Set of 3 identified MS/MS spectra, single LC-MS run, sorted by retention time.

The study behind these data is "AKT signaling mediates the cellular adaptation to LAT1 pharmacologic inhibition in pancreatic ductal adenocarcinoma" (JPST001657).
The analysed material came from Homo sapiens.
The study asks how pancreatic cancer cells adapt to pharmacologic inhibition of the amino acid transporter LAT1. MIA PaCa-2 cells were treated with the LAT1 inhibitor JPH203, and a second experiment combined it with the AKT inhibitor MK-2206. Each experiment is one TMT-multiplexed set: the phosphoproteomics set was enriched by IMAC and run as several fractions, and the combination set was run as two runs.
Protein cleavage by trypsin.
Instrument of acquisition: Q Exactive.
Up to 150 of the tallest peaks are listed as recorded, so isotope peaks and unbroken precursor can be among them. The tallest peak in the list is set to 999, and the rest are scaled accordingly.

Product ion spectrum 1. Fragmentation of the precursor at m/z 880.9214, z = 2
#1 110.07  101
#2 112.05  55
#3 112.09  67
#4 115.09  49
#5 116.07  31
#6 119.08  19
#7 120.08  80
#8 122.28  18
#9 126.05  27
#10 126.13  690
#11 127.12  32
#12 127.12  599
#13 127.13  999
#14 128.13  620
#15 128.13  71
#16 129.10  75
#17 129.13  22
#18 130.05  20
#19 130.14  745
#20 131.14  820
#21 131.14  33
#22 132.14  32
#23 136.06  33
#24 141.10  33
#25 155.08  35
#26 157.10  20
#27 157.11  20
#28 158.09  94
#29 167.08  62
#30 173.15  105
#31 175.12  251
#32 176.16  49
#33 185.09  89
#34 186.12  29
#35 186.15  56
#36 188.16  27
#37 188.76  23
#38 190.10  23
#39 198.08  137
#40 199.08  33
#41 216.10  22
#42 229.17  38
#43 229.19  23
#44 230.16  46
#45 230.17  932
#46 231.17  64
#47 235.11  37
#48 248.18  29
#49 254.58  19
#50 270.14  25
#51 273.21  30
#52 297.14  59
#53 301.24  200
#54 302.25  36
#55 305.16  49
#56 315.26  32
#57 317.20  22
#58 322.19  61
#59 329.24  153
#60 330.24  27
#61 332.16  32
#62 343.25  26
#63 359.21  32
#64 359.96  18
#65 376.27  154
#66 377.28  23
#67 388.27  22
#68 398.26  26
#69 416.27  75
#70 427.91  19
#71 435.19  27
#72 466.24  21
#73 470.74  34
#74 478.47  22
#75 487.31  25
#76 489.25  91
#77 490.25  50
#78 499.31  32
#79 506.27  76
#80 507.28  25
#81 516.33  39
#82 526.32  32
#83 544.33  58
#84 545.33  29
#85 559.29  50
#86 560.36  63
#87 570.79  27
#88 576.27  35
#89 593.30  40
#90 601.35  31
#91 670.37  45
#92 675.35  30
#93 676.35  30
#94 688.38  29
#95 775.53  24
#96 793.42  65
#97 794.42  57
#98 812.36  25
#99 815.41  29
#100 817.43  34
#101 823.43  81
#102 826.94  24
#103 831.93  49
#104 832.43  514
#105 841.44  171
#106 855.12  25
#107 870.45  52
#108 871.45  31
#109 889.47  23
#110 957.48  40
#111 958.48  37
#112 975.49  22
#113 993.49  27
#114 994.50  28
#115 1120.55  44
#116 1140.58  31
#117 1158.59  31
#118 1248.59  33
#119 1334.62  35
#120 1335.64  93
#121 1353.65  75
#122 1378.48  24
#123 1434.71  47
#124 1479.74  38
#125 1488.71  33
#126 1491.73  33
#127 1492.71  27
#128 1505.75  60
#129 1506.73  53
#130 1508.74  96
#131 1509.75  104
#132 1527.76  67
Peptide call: (tmt)-VSQGS(ph)AESLSPSFR [firm]
Interpreted peaks:
- 112.09: imm. R-NH3
- 120.08: imm. F
- 126.13: tag reporter
- 127.12: tag reporter
- 127.12: tag reporter
- 127.13: tag reporter
- 128.13: tag reporter
- 128.13: tag reporter
- 129.13: tag reporter
- 130.14: tag reporter
- 131.14: tag reporter
- 131.14: tag reporter
- 132.14: tag reporter+i
- 157.11: y1-H2O
- 158.09: y1-NH3
- 175.12: y1
- 230.17: whole tag
- 231.17: whole tag+i
- 301.24: a1
- 302.25: a1+i
- 305.16: y2-NH3
- 322.19: y2
- 329.24: b1
- 330.24: b1+i
- 332.16: int(PSF)
- 388.27: a2
- 398.26: b2-H2O
- 416.27: b2
- 489.25: y4-NH3
- 490.25: y4-NH3+i
- 506.27: y4
- 507.28: y4+i
- 516.33: a3
- 526.32: b3-H2O
- 544.33: b3
- 545.33: b3+i
- 576.27: y5-NH3
- 593.30: y5
- 601.35: b4
- 670.37: b5-H3PO4
- 688.38: y6-H2O
- 793.42: y7
- 794.42: y7+i
- 831.93: prec-H3PO4²⁺
- 870.45: b7-H3PO4
- 871.45: b7-H3PO4+i
- 957.48: b8-H3PO4
- 958.48: b8-H3PO4+i
- 975.49: y9-H2O
- 993.49: y9
- 994.50: y9+i
- 1334.62: b11-H2O

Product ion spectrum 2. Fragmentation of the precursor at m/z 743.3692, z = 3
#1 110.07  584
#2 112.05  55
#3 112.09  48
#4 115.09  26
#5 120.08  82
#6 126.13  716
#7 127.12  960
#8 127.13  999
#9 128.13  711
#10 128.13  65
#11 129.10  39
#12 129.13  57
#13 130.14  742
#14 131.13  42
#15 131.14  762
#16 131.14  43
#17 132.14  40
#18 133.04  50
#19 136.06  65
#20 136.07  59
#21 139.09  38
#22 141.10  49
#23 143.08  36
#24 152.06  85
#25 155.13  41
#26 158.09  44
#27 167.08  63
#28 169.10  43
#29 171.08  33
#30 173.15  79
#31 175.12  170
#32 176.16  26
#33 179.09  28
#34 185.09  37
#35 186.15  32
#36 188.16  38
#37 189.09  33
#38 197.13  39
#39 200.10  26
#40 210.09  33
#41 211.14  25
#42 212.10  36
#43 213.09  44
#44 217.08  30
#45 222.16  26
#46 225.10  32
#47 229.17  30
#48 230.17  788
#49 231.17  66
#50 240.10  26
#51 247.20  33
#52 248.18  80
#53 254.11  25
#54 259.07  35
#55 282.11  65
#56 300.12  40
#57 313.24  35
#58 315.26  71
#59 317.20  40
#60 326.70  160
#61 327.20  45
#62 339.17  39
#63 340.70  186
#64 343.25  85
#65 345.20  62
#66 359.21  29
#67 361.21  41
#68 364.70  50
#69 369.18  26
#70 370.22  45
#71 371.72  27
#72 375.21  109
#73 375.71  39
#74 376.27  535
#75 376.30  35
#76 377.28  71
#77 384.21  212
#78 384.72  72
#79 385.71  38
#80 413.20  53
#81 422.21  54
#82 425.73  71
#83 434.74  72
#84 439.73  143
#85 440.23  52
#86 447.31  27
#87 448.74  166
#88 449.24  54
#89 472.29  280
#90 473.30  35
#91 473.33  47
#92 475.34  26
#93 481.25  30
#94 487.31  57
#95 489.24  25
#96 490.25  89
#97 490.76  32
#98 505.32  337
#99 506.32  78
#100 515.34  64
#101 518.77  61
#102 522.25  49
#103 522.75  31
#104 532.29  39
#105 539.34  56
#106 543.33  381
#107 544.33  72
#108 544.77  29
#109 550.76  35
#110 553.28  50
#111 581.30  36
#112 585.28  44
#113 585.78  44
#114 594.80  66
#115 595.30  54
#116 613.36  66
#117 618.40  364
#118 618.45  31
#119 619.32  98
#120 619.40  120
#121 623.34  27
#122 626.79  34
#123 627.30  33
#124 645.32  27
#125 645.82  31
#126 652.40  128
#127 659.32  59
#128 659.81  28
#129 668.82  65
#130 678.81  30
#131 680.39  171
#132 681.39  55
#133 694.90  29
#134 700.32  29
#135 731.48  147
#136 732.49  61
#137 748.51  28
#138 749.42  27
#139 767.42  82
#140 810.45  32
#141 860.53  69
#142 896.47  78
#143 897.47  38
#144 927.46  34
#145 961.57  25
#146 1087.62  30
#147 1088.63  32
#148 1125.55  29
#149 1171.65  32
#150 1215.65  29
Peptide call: (tmt)-LEAHSEM(ox)GS(ph)TEILEK(tmt) [good] or (tmt)-LEAHSEM(ox)GST(ph)EILEK(tmt) [speculative]
Interpreted peaks (best match):
- 110.07: imm. H
- 126.13: tag reporter
- 127.12: tag reporter
- 127.13: tag reporter
- 128.13: tag reporter
- 128.13: tag reporter
- 129.13: tag reporter
- 130.14: tag reporter
- 131.13: tag reporter
- 131.14: tag reporter
- 131.14: tag reporter
- 132.14: tag reporter+i
- 189.09: int(SE-CO)
- 217.08: int(SE)
- 225.10: int(HS)
- 230.17: whole tag
- 231.17: whole tag+i
- 315.26: a1
- 340.70: b4²⁺
- 343.25: b1
- 375.21: b5-H2O²⁺
- 375.71: b5-H2O²⁺+i
- 376.27: y1
- 377.28: y1+i
- 384.21: b5²⁺
- 384.72: b5²⁺+i
- 439.73: b6-H2O²⁺
- 440.23: b6-H2O²⁺+i
- 448.74: b6²⁺
- 449.24: b6²⁺+i
- 472.29: b2
- 473.30: b2+i
- 487.31: y2-H2O
- 505.32: y2
- 506.32: y2+i
- 515.34: a3
- 522.25: b7²⁺
- 522.75: b7²⁺+i
- 543.33: b3
- 544.33: b3+i
- 550.76: b8²⁺
- 585.28: b9-H3PO4²⁺
- 585.78: b9-H3PO4²⁺+i
- 618.40: y3
- 619.40: y3+i
- 652.40: a4
- 680.39: b4
- 681.39: b4+i
- 700.32: b11-H3PO4²⁺
- 731.48: y4
- 732.49: y4+i
- 749.42: b5-H2O
- 767.42: b5
- 860.53: y5
- 896.47: b6
- 897.47: b6+i
- 961.57: y6
- 1087.62: y8-H3PO4
- 1088.63: y8-H3PO4+i

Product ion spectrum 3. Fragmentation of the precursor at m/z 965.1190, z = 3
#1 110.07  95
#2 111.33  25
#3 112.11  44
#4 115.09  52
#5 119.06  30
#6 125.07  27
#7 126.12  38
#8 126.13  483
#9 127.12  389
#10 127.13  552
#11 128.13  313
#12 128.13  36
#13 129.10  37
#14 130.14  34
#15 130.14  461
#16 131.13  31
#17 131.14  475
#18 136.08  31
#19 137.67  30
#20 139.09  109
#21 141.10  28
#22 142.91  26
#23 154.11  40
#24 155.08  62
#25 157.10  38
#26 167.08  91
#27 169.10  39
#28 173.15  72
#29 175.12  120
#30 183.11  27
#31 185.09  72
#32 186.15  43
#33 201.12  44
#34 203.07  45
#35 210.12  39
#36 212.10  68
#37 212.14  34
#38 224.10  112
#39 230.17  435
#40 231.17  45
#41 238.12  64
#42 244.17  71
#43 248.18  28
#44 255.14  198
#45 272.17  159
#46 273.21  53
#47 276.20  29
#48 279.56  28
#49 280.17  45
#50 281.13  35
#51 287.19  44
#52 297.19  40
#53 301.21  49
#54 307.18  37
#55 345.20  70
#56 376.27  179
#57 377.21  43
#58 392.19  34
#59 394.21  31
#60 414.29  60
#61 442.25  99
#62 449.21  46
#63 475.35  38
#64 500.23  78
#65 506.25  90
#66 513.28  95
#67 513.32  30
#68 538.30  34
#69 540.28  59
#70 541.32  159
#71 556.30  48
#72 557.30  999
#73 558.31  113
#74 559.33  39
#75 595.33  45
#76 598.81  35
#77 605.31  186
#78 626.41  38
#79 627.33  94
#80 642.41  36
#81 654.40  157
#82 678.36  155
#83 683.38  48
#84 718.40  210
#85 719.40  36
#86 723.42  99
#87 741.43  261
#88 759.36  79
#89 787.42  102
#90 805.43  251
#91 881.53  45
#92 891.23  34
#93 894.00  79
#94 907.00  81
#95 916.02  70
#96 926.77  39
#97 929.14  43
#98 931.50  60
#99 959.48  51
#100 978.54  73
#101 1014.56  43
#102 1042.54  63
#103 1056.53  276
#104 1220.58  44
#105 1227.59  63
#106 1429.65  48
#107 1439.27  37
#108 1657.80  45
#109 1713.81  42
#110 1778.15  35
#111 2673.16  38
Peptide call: (tmt)-M(ox)EVLSPAS(ph)PGGLSDGNPSLSDPSTPR [good]
Interpreted peaks:
- 126.12: tag reporter
- 126.13: tag reporter
- 127.12: tag reporter
- 127.13: tag reporter
- 128.13: tag reporter
- 128.13: tag reporter
- 130.14: tag reporter
- 130.14: tag reporter
- 131.13: tag reporter
- 131.14: tag reporter
- 175.12: y1
- 212.10: int(PGG)
- 230.17: whole tag
- 231.17: whole tag+i
- 255.14: y2-NH3
- 272.17: y2
- 377.21: b1
- 442.25: b2-CH4SO
- 500.23: int(PSLSD)
- 506.25: b2
- 540.28: y5-NH3
- 541.32: b3-CH4SO
- 557.30: y5
- 558.31: y5+i
- 605.31: b3
- 654.40: b4-CH4SO
- 718.40: b4
- 719.40: b4+i
- 741.43: b5-CH4SO
- 759.36: y7
- 787.42: b5-H2O
- 805.43: b5
- 959.48: y9
- 1042.54: b8-H3PO4
- 1056.53: y10
- 1227.59: y12
- 1429.65: y14